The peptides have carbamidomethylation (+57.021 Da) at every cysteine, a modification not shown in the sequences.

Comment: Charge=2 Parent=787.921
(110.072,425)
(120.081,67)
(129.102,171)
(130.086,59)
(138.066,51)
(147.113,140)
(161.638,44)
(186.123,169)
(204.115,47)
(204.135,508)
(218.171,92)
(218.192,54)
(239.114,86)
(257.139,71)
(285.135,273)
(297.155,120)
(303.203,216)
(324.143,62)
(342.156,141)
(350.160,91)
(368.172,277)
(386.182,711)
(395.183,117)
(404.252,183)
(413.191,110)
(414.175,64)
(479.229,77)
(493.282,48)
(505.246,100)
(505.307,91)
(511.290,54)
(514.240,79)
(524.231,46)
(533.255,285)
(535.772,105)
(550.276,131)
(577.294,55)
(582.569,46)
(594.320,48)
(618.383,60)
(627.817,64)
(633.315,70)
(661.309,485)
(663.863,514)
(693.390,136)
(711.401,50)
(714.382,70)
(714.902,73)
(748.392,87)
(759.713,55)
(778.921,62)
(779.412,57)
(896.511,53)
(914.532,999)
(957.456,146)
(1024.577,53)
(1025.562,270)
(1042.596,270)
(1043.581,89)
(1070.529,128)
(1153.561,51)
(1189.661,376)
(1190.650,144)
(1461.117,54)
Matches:
1. FTHFQPAQLTTVGK (99%)
Calculated monoisotopic mass: 1573.8253 Da
Intensity explained: 81%
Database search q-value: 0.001
Measured neutral mass: 1573.827 Da
Cleavage: one end was not made by the enzyme
What each peak is:
| m/z | ion |
|---|---|
| 147.113 | y1 |
| 204.135 | y2 |
| 303.203 | y3 |
| 404.252 | y4 |
| 505.307 | y5 |
| 618.383 | y6 |
| 914.532 | y9 |
| 1042.596 | y10 |
| 1189.661 | y11 |
| 663.863 | y12²⁺ |
| 714.382 | y13²⁺ |
| 386.182 | b3 |
| 533.255 | b4 |
| 661.309 | b5 |
| 957.456 | b8 |
| 479.229 | b8²⁺ |
| 1070.529 | b9 |
| 535.772 | b9²⁺ |
| 129.102 | y1-H2O |
| 130.086 | y1-NH3 |
| 186.123 | y2-H2O |
| 896.511 | y9-H2O |
| 1024.577 | y10-H2O |
| 1025.562 | y10-NH3 |
| 368.172 | b3-H2O |
| 577.294 | b10-H2O²⁺ |
| 627.817 | b11-H2O²⁺ |
| 633.315 | a5 |
| 778.921 | parent-H2O²⁺ |
| 779.412 | parent-NH3²⁺ |
| 239.114 | int(TH) |
| 257.139 | int(HF-CO) |
| 285.135 | int(HF) |
| 297.155 | int(QPA) |
| 413.191 | int(HFQ) |
| 511.290 | int(PAQLT) |
| 514.240 | int(THFQ) |
| 110.072 | H immonium |
| 120.081 | F immonium |

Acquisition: The sample is from Homo sapiens. Protease for the digest: trypsin. Measured on Q Exactive (HCD).